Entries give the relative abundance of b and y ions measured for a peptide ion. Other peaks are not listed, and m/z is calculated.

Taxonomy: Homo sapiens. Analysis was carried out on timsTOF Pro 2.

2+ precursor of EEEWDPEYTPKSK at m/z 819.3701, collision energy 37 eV
234.14	82	y2
388.14	64	b3
459.29	98	y4
560.34	65	y5
574.21	86	b4
689.24	41	b5
723.40	91	y6
786.29	100	b6
852.45	8	y7
949.50	78	y8
1064.53	72	y9
1078.40	78	b8
1179.45	64	b9
1250.61	46	y10

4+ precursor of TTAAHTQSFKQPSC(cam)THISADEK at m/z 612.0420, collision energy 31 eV
583.28	88	b6
622.78	100	y11^2
750.86	78	y13^2
798.37	33	b8
945.44	44	b9
1073.54	50	b10

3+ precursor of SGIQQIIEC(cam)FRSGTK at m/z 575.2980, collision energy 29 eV
386.20	33	b4
514.26	39	b5
549.27	100	y9^2
605.82	58	y10^2
627.35	42	b6
669.85	39	y11^2
695.38	37	y6
733.87	41	y12^2
790.42	47	y13^2
818.93	31	y14^2
855.41	42	y7
984.46	28	y8
1097.54	27	y9

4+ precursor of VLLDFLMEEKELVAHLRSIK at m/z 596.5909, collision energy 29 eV
326.24	38	b3
412.76	100	y7^2
441.27	42	b4
503.33	58	y4
518.83	62	y9^2
647.40	90	y11^2
753.47	50	y6
776.45	70	y13^2
824.51	9	y7
841.97	63	y14^2
898.51	67	y15^2
923.58	48	y8
972.04	79	y16^2
1029.56	50	y17^2
1086.10	59	y18^2

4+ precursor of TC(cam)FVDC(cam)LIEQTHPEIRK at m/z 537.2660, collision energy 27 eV
262.09	18	b2
303.21	13	y2
321.70	23	y5^2
390.23	27	y6^2
409.15	19	b3
416.30	28	y3
440.75	20	y7^2
504.78	46	y8^2
508.22	33	b4
545.34	15	y4
569.30	33	y9^2
623.25	27	b5
625.85	96	y10^2
642.39	100	y5
682.39	79	y11^2
762.40	22	y12^2
779.45	28	y6
783.28	18	b6
819.92	45	y13^2
880.50	20	y7
896.36	7	b7
1008.56	19	y8
1137.60	18	y9
1250.69	9	y10

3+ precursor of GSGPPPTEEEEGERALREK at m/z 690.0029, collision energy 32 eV
299.14	28	b4
386.74	46	y6^2
396.19	29	b5
479.78	41	y8^2
544.30	52	y9^2
594.29	45	b7
608.82	39	y10^2
616.38	16	y5
673.34	33	y11^2
723.33	16	b8
737.86	33	y12^2
788.38	32	y13^2
836.91	67	y14^2
885.44	100	y15^2
933.96	50	y16^2
958.54	5	y8
962.47	19	y17^2

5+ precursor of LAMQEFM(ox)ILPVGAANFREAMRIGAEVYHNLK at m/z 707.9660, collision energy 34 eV
374.24	73	y3
444.23	33	b4
573.27	55	b5
674.36	36	y5
715.88	100	y12^2
720.34	71	b6
773.43	25	y6
867.37	56	b7
967.51	37	y16^2
980.46	71	b8
1095.57	34	y19^2
1124.08	62	y20^2
1143.62	53	y10
1173.61	38	y21^2

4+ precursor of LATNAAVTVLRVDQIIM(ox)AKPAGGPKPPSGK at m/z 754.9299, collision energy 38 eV
286.18	75	b3
388.22	28	y4
400.22	23	b4
471.26	43	b5
485.27	92	y5
496.78	49	y11^2
596.35	100	y13^2
641.36	23	b7
669.86	36	y14^2
710.42	23	y7
726.41	42	y15^2
726.91	24	b14^2
742.41	29	b8
767.44	37	y8
783.45	44	b15^2
824.46	46	y9
895.50	34	y10
904.49	13	y18^2
992.55	5	y11
1191.68	5	y13
1238.21	54	y24^2

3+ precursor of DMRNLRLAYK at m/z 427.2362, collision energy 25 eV
310.18	90	y2
381.21	54	y3
382.24	81	y6^2
439.27	99	y7^2
485.77	74	b8^2
517.22	55	b4
567.30	100	b9^2
630.30	48	b5

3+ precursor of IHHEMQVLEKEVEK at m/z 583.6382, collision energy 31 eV
251.15	51	b2
324.65	94	b5^2
375.22	56	y3
437.75	54	y7^2
438.21	100	b7^2
504.27	67	y4
623.32	62	b10^2
632.36	53	y5
648.29	45	b5
681.35	60	y11^2
687.85	91	b11^2
737.38	98	b12^2
749.88	72	y12^2
761.40	35	y6
776.35	48	b6
818.41	95	y13^2
874.49	67	y7
875.42	36	b7
973.56	58	y8
1117.55	44	b9
1361.70	50	y11